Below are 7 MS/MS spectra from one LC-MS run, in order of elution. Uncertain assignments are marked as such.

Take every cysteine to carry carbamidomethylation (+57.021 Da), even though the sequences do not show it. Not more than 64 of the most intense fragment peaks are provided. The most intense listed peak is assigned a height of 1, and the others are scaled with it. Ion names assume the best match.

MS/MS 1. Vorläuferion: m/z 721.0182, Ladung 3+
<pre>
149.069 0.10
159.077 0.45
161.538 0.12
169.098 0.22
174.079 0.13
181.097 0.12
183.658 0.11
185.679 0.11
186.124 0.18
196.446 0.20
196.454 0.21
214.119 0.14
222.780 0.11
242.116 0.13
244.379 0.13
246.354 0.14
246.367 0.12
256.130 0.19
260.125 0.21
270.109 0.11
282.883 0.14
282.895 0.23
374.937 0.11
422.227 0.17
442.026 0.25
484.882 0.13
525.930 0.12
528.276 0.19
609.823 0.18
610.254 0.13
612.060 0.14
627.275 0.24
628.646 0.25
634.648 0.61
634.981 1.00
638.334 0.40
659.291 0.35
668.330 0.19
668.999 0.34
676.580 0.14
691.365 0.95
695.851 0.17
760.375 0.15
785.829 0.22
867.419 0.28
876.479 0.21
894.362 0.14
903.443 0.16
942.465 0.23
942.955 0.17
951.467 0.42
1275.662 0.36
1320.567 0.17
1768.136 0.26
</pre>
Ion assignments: [(159.077, "b(2)"), (242.116, "b(3)-H2O"), (256.130, "internal PAS"), (260.125, "b(3)"), (270.109, "internal N(+0.98)GP"), (422.227, "y(4)"), (528.276, "internal PGSTGK"), (609.823, "y(13)(2+)"), (627.275, "internal PASQQN(+0.98)"), (634.648, "y(20)(3+)"), (634.981, "y(20)(3+)+i"), (638.334, "y(14)(2+)"), (668.330, "y(21)(3+)"), (691.365, "y(7)"), (695.851, "y(15)(2+)"), (867.419, "y(18)(2+)"), (876.479, "y(9)"), (942.465, "y(20)-H2O(2+)"), (942.955, "y(20)-NH3(2+)"), (951.467, "y(20)(2+)"), (1275.662, "y(14)")]
Plausible peptides:
* SATPASQQN(+0.98)GPGSTGKPATSTSK, probability 90%
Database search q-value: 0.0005

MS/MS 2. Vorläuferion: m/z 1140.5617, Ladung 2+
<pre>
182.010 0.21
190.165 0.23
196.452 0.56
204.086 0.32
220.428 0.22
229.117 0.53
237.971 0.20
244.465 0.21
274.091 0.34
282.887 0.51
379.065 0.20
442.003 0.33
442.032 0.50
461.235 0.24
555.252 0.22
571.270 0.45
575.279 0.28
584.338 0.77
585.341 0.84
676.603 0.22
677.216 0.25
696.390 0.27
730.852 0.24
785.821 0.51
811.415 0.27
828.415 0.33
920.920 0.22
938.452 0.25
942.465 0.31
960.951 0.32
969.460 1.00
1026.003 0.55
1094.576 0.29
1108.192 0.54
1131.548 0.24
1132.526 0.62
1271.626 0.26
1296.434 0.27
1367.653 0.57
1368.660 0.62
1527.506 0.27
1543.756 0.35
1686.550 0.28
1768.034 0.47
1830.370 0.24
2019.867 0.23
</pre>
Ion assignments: [(229.117, "b(2)"), (461.235, "y(4)"), (571.270, "internal PKEDT"), (575.279, "y(5)"), (696.390, "b(6)"), (811.415, "b(7)"), (828.415, "y(8)"), (920.920, "y(17)(2+)"), (938.452, "b(18)(2+)"), (942.465, "y(9)"), (960.951, "y(18)-NH3(2+)"), (969.460, "y(18)(2+)"), (1026.003, "y(19)(2+)"), (1131.548, "precursor-NH3(2+)"), (1367.653, "y(13)"), (1368.660, "y(13)+i")]
Plausible peptides:
* VELPKEDTPAEQNGPVNGQEK selected as M+1, probability 99%
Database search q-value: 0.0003

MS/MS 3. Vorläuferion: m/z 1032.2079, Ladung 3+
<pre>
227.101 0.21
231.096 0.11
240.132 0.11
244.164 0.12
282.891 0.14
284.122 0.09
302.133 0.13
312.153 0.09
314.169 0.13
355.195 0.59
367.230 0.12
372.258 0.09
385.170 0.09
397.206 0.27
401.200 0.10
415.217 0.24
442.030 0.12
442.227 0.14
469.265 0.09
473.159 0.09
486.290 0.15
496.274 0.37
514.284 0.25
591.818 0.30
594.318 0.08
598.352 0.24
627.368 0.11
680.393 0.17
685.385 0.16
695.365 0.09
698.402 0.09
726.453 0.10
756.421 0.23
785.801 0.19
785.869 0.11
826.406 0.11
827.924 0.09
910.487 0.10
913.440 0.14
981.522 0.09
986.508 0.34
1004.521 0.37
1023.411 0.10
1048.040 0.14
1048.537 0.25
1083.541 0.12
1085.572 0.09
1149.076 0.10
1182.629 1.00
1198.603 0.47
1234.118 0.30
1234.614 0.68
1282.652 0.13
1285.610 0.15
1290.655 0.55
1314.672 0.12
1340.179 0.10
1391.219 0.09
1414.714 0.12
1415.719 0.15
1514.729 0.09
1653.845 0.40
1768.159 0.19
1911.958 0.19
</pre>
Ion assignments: [(227.101, "internal PE"), (231.096, "internal ET"), (240.132, "internal PAA"), (244.164, "y(2)"), (284.122, "internal AET-H2O"), (302.133, "internal AET"), (314.169, "b(3)"), (355.195, "internal PEK"), (372.258, "y(3)"), (385.170, "internal EASP"), (397.206, "b(4)-H2O"), (401.200, "internal AETV"), (415.217, "b(4)"), (442.227, "internal SPEK"), (486.290, "a(5)"), (496.274, "b(5)-H2O"), (514.284, "b(5)"), (591.818, "y(11)(2+)"), (594.318, "internal PEKPAA"), (598.352, "y(5)"), (627.368, "b(6)"), (680.393, "b(7)-H2O"), (685.385, "y(6)"), (698.402, "b(7)"), (756.421, "y(7)"), (910.487, "b(9)-H2O"), (981.522, "b(10)-H2O"), (986.508, "y(9)"), (1004.521, "y(19)(2+)"), (1048.040, "y(20)(2+)"), (1048.537, "y(20)(2+)+i"), (1083.541, "y(21)(2+)"), (1085.572, "y(10)"), (1182.629, "y(11)"), (1198.603, "y(23)(2+)"), (1234.118, "y(24)(2+)"), (1234.614, "y(24)(2+)+i"), (1290.655, "y(25)(2+)"), (1340.179, "y(26)(2+)"), (1414.714, "y(13)"), (1415.719, "y(13)+i"), (1653.845, "y(16)"), (1911.958, "b(19)")]
Plausible peptides:
* LAETVLATEASPEKPAATMPVTEASPEKPK selected as M+1, probability 99%
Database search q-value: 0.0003

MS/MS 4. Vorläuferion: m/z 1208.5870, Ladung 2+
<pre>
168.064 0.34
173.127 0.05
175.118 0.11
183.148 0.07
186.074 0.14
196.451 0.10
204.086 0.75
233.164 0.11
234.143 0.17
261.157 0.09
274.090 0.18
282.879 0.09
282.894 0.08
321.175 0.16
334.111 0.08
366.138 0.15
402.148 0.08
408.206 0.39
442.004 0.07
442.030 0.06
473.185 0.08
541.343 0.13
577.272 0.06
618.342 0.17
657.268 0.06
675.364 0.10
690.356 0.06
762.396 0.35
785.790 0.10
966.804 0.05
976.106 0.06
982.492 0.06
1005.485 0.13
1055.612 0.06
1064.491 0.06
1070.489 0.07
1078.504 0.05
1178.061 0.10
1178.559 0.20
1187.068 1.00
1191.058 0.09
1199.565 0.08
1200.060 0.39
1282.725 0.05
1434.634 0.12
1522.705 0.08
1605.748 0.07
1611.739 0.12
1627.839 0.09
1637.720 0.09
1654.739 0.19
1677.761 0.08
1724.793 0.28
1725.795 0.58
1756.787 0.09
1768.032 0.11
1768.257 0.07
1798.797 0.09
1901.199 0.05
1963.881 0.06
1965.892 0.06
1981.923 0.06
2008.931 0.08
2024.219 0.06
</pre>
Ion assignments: [(233.164, "a(2)"), (234.143, "y(2)"), (261.157, "b(2)"), (321.175, "y(3)"), (408.206, "y(4)"), (618.342, "y(6)"), (675.364, "y(7)"), (762.396, "y(8)"), (1199.565, "precursor-NH3(2+)"), (1200.060, "precursor-NH3(2+)+i"), (1434.634, "y(14)"), (1677.761, "y(16)")]
Plausible peptides:
* IFSSFRSRPAEEMDSGPISSSK selected as M+1, probability 90%
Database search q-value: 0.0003

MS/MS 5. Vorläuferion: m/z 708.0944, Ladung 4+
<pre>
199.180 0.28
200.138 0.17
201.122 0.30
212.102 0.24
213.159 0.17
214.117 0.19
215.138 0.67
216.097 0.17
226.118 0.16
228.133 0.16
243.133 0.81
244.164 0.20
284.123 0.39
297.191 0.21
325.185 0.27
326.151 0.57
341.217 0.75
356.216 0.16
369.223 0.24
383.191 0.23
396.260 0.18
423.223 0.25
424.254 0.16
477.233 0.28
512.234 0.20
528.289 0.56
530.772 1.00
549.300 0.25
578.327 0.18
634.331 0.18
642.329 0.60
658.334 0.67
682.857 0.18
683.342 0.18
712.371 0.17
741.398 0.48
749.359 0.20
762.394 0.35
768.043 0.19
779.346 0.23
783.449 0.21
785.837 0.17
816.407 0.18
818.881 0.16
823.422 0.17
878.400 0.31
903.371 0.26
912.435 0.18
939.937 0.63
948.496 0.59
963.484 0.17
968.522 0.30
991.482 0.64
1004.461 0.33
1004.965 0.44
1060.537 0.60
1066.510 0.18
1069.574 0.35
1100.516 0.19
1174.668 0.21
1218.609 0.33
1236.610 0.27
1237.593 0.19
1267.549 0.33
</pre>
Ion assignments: [(244.164, "y(2)"), (284.123, "b(3)"), (341.217, "y(3)"), (383.191, "b(4)"), (512.234, "b(5)"), (682.857, "y(13)(2+)"), (823.422, "y(16)-NH3(2+)"), (903.371, "b(8)"), (1218.609, "y(12)-H2O"), (1236.610, "y(12)")]
Plausible peptides:
* PADVEFEDYTQGIKPATSDSSLHPPK, probability 90%
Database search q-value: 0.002

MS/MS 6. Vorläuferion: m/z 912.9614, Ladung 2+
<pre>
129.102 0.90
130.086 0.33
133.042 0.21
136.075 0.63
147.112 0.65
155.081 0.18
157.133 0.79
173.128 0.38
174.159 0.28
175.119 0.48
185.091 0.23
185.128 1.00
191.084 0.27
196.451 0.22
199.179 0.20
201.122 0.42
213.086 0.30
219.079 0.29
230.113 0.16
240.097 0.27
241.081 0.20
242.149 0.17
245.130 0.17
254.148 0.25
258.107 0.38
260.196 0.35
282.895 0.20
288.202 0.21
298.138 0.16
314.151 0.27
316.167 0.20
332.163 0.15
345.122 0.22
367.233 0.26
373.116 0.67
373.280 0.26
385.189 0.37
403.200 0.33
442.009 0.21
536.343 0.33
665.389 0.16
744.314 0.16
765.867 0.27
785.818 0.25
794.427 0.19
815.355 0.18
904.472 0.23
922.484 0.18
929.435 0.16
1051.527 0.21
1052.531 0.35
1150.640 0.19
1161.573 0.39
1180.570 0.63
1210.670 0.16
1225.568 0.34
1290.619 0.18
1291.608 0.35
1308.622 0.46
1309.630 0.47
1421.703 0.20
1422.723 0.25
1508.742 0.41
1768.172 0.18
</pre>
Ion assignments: [(129.102, "y(1)-H2O"), (130.086, "y(1)-NH3"), (136.075, "imm. Y"), (147.112, "y(1)"), (157.133, "a(2)"), (173.128, "internal SL-CO"), (185.128, "b(2)"), (191.084, "internal MS-CO"), (201.122, "internal SL"), (219.079, "internal MS"), (230.113, "internal QE-CO"), (240.097, "internal QE-H2O"), (242.149, "internal LQ"), (245.130, "internal LM"), (258.107, "internal QE"), (260.196, "y(2)"), (314.151, "internal LMS-H2O"), (316.167, "b(3)"), (332.163, "internal LMS"), (373.280, "y(3)"), (385.189, "b(4)-H2O"), (403.200, "b(4)"), (536.343, "y(4)"), (665.389, "y(5)"), (794.427, "y(6)"), (904.472, "y(7)-H2O"), (922.484, "y(7)"), (1051.527, "y(8)"), (1052.531, "y(8)+i"), (1180.570, "y(9)"), (1290.619, "y(10)-H2O"), (1291.608, "y(10)-NH3"), (1308.622, "y(10)"), (1309.630, "y(10)+i"), (1421.703, "y(11)"), (1508.742, "y(12)")]
Plausible peptides:
* ALMSLQEEQEEYILK selected as M+1, probability 99%
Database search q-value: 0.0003

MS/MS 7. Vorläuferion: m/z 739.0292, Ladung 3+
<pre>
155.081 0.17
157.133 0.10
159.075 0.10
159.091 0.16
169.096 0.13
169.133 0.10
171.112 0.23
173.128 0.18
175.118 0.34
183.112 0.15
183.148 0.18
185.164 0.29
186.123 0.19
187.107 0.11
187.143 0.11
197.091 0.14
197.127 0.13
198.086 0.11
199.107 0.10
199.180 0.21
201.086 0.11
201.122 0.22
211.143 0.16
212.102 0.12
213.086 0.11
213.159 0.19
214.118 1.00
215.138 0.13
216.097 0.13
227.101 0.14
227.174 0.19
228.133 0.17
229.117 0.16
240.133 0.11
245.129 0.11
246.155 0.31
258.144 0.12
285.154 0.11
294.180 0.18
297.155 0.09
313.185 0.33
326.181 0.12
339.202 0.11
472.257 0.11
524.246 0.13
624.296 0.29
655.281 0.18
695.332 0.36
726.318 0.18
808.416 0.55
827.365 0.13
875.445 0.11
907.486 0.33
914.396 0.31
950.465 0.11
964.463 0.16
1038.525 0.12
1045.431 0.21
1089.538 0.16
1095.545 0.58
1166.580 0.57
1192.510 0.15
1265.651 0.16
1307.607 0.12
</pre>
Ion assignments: [(175.118, "y(1)"), (185.164, "a(2)"), (213.159, "b(2)"), (246.155, "y(2)"), (524.246, "y(4)"), (655.281, "y(5)"), (726.318, "y(6)"), (827.365, "y(7)"), (914.396, "y(8)"), (1045.431, "y(9)"), (1192.510, "y(10)")]
Plausible peptides:
* LVNTINPGGRFMSTAMYDAR selected as M+1, probability 45%
* LVN(+0.98)TINPGGRFMSTAMYDAR, probability 30%
* LVNTIN(+0.98)PGGRFMSTAMYDAR, probability 20%
The extra dalton could be deamidation or an isotope peak.

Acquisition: Species sampled: Sparus aurata. The sample: material: skin mucus; treatment: hypoxia. Digest: trypsin. Instrument = Q Exactive.